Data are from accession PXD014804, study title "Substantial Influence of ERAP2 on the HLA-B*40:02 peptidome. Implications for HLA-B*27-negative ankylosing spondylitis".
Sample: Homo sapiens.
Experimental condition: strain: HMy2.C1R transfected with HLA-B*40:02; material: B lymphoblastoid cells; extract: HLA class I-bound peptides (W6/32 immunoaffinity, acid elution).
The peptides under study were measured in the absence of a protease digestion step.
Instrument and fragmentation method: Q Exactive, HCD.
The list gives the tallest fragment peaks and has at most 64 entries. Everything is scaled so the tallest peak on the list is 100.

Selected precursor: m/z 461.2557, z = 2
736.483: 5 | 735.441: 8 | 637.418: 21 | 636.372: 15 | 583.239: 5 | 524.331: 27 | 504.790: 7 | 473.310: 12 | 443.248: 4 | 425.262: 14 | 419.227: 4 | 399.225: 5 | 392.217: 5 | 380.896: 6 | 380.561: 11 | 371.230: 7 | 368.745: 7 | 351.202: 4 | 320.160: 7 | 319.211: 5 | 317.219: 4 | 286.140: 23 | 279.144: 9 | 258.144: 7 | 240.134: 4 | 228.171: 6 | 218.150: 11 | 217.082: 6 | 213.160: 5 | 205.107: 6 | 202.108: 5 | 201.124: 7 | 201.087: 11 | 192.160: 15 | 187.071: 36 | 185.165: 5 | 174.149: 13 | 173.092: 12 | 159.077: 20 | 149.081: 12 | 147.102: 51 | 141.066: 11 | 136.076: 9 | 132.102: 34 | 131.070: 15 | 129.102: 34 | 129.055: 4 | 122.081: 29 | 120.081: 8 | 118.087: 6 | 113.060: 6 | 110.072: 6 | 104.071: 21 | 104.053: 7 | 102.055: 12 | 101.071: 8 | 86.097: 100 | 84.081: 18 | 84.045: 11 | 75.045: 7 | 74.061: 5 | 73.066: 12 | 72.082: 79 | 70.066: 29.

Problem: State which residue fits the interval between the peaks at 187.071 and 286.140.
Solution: With a residue mass of 99.068, valine (V) matches the gap of 99.069.

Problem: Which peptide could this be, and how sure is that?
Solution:
1. GEVYGVVKA: confident, 99%

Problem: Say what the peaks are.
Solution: y2+ +KA = 218.15 | y3+ +V = 317.22 | y5+ +GV = 473.31 | y6+ +Y = 636.37 | y7+ +V = 735.44 | b2+ +GE = 187.07 | b3+ +V = 286.14 | y2-NH3+ = 201.12 | a2+ = 159.08 | a3+ = 258.14 | internal-VYG = 320.16 | internal-VYGV = 419.23 | immonium V = 72.08 | immonium E-H2O = 84.05 | immonium K-NH3 = 84.08 | immonium E = 102.06 | immonium Y = 136.08

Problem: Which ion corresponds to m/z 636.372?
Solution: The signal at m/z 636.372 is annotated y6+: the last 6 residues (YGVVKA), charge 1+.